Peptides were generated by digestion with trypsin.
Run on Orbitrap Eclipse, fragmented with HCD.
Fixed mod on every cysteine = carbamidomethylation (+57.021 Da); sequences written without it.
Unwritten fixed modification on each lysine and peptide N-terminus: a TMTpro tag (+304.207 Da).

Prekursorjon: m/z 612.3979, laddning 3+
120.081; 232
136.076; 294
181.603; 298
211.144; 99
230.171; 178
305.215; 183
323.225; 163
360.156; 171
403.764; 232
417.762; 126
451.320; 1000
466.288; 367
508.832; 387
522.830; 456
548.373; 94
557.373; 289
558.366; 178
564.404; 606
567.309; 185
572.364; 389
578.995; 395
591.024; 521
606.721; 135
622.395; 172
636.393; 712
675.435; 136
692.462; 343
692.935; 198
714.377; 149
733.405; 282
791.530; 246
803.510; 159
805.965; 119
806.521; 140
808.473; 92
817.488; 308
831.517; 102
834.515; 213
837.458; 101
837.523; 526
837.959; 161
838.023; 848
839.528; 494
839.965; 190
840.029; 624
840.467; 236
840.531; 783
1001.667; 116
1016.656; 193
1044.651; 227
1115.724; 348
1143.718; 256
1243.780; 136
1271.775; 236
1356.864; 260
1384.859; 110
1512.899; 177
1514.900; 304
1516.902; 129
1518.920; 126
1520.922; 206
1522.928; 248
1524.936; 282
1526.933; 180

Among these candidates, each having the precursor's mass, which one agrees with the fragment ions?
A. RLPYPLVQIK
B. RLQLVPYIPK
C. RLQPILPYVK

Candidate A, RLPYPLVQIK.

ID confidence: firm
Interpreted peaks: y1 451.320, y2 564.404, y3 692.462, y4 791.530, y6 1001.667, b4 834.515, b4^2+ 417.762, b5^2+ 466.288, b6 1044.651, b6^2+ 522.830, b7 1143.718, b7^2+ 572.364, b8 1271.775, b8^2+ 636.393, b9 1384.859, b9^2+ 692.935, y3-NH3 675.435, b2-NH3 557.373, b4-NH3 817.488, a4 806.521, a6 1016.656, a7 1115.724, a8 1243.780, a9 1356.864, parent-NH3^3+ 606.721, imm Y 136.076, tag ion 305.215